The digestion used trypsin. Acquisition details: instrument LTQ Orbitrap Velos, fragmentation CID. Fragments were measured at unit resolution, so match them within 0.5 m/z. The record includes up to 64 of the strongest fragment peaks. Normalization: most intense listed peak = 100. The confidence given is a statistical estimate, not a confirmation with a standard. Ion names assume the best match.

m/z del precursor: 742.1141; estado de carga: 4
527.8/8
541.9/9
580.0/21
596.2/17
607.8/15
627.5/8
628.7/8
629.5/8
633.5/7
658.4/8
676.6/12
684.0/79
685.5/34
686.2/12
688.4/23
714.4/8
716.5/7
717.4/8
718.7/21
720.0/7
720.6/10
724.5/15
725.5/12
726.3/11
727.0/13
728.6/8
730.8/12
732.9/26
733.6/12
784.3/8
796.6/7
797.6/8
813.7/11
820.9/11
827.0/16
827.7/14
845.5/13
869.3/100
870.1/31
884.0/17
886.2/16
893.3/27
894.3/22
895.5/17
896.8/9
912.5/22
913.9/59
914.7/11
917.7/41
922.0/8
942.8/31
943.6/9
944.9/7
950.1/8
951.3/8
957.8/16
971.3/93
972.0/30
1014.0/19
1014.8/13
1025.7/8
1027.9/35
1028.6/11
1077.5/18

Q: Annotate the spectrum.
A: 627.5 = b6; 685.5 = y17(3+); 714.4 = b7; 869.3 = y14(2+); 912.5 = b9; 917.7 = y7; 942.8 = y15(2+); 971.3 = y16(2+); 1027.9 = y17(2+)

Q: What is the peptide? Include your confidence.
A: NIGNDISVVIGM[Oxidation]PSLFYDPENVDERR (confidence 99%)

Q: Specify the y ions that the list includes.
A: y7, y14, y15, y16 and y17.

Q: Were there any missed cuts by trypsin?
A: Count: 1. Location: after R25.

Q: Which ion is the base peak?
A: m/z 869.3 is y14(2+): the last 14 residues (PSLFYDPENVDERR), charge 2+.

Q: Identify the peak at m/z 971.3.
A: The peak at m/z 971.3 is assigned to y16(2+), which represents the last 16 residues (GMPSLFYDPENVDERR), charge 2+.